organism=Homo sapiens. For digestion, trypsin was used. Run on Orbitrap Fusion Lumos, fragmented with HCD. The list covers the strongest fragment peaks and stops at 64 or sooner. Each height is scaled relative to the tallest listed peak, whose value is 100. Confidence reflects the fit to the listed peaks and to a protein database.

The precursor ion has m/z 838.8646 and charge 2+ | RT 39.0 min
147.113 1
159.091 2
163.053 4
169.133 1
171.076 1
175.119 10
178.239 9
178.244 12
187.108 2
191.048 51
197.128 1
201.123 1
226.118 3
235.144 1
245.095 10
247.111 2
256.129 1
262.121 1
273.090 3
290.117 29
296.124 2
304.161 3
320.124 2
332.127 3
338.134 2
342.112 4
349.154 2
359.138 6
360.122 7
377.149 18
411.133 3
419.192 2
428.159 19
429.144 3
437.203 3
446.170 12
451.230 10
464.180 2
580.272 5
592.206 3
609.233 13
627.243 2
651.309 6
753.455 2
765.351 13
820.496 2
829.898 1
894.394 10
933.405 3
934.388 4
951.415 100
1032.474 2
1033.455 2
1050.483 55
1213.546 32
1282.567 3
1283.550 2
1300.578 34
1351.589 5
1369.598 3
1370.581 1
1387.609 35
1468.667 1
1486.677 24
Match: [+43.0058]-M[+15.9949]VSSYVGENAEFER
Match confidence: strong, 90%
Molecular formula: C70H105N19O27S | Calculated mass: 1675.7148 Da | Intensity explained: 83% | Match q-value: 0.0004 | Residues whose order the peaks leave open: none
Peak identities:
175.119: y1
304.161: y2
451.230: y3
580.272: y4
651.309: y5
765.351: y6
894.394: y7
951.415: y8
1050.483: y9
1213.546: y10
1300.578: y11
1387.609: y12
1486.677: y13
191.048: b1
290.117: b2
377.149: b3
464.180: b4
627.243: b5
933.405: y8-H2O
934.388: y8-NH3
1032.474: y9-H2O
1033.455: y9-NH3
1282.567: y11-H2O
1283.550: y11-NH3
1369.598: y12-H2O
1370.581: y12-NH3
1468.667: y13-H2O
226.118: b2-CH4SO
359.138: b3-H2O
446.170: b4-H2O
609.233: b5-H2O
163.053: a1
262.121: a2
349.154: a3
187.108: internal VS
320.124: internal SSY-H2O
338.134: internal SSY
437.203: internal VSSY